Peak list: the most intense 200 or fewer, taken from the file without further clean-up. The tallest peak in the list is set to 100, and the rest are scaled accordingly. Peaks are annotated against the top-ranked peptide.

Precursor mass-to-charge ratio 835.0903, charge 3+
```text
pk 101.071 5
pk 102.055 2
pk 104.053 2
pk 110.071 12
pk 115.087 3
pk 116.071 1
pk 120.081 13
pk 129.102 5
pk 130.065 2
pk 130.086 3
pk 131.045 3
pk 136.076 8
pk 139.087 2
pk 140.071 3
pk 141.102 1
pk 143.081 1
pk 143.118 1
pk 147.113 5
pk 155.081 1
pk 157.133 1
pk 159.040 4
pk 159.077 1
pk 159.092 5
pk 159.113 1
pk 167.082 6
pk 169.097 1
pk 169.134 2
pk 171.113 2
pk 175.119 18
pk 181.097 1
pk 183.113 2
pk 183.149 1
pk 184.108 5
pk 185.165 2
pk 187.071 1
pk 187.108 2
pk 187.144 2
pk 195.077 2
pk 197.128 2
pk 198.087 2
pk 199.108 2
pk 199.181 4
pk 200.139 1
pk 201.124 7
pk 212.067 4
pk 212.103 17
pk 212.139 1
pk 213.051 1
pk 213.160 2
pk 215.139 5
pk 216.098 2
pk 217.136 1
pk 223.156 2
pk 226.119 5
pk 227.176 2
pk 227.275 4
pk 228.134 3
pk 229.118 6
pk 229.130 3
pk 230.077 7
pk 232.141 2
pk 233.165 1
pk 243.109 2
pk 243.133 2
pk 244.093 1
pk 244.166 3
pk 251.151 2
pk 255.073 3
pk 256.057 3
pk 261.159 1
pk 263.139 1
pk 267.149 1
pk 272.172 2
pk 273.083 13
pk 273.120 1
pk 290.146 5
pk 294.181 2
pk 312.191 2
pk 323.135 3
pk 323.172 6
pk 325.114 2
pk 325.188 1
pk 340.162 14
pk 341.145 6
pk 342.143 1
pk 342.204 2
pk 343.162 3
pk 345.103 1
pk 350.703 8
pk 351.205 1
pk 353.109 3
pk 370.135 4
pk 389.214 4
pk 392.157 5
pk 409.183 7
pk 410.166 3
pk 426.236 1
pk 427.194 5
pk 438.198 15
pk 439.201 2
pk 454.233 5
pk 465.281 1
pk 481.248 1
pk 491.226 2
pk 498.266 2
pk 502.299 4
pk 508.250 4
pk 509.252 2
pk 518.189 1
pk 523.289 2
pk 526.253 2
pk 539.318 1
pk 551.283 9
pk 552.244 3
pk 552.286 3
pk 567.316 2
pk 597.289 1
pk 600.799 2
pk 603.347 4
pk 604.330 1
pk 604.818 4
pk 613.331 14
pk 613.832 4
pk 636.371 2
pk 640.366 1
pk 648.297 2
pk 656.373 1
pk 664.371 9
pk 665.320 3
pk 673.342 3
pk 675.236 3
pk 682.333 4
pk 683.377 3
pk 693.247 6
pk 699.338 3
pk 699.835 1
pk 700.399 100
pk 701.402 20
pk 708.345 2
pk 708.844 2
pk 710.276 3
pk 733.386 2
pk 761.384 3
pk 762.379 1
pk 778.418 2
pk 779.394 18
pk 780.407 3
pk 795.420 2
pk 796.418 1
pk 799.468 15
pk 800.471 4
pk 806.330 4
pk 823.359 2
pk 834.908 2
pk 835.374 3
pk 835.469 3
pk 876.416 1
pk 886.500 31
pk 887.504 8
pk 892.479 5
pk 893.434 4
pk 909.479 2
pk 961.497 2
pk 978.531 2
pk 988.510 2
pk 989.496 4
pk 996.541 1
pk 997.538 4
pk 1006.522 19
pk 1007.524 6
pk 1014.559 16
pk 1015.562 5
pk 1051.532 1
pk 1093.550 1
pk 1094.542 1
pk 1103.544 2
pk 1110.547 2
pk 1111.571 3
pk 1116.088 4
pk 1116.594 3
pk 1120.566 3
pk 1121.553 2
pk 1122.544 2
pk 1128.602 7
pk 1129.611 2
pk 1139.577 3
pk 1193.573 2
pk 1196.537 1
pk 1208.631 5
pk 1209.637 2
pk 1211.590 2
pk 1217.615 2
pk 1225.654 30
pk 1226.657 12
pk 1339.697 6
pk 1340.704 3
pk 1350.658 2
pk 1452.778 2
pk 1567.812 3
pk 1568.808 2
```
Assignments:
101.071,Q immonium
131.045,a(1)
159.040,b(1)
159.113,int(SV-28)
169.097,int(SV-18)
169.134,int(VP-28)
171.113,int(PT-28)
175.119,y(1)
181.097,int(PT-18)
184.108,int(NP-28)
185.165,int(LV-28)
187.108,int(SV)
187.144,int(TL-28)
197.128,int(VP)
198.087,int(QS-18)
199.108,int(PT)
199.181,int(LI-28)
200.139,int(LN-28)
201.124,int(DL-28)
212.103,int(NP)
213.160,int(LV)
215.139,int(TL)
216.098,int(QS)
226.119,int(PQ)
227.176,int(LI)
228.134,int(LN)
229.118,int(DL)
243.109,int(NQ)
244.093,int(QD)
255.073,b(2)-18
256.057,b(2)-17
273.083,b(2)
273.120,y(2)-17
290.146,y(2)
294.181,int(PTL-18)
312.191,int(PTL)
323.172,int(PPQ)
325.188,int(LNP)
340.162,int(PNQ)
341.145,int(PQD)
342.143,a(3)
342.204,int(DLI)
343.162,int(DLN)
350.703,y(6)^2
351.205,y(6)^2 M+1
353.109,b(3)-17
370.135,b(3)
389.214,y(3)
427.194,int(PNQS)
438.198,int(PPQD)
439.201,int(PPQD) M+1
454.233,int(PQDL)
502.299,y(4)
551.283,int(PPQDL)
552.286,int(PPQDL) M+1
567.316,int(PQDLI)
603.347,y(5)
604.330,y(11)-18^2
604.818,y(11)-17^2
613.331,y(11)^2
613.832,y(11)^2 M+1
664.371,int(PPQDLI)
683.377,y(6)-17
693.247,b(6)-17
700.399,y(6)
701.402,y(6) M+1
710.276,b(6)
799.468,y(7)
800.471,y(7) M+1
806.330,b(7)-17
823.359,b(7)
886.500,y(8)
887.504,y(8) M+1
996.541,y(9)-18
997.538,y(9)-17
1014.559,y(9)
1015.562,y(9) M+1
1111.571,y(10)-17
1116.088,y(20)^2
1116.594,y(20)^2 M+1
1128.602,y(10)
1129.611,y(10) M+1
1208.631,y(11)-17
1209.637,y(11)-17 M+1
1225.654,y(11)
1226.657,y(11) M+1
1339.697,y(12)
1340.704,y(12) M+1
1452.778,y(13)
1567.812,y(14)
1568.808,y(14) M+1
Best candidate: (+43.01)-DNPPQDLIDLNPNQSVPTLVDR [fairly high]
Chemical formula: C106H171N31O39; Calculated monoisotopic mass: 2502.2350 Da; Precursor error: +5.6 ppm; Intensity explained: 65%; Bond coverage: 19 of 21; Measured neutral mass: 2502.249 Da

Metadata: Proteolytic enzyme: trypsin. Tandem mass spectra were obtained by HCD.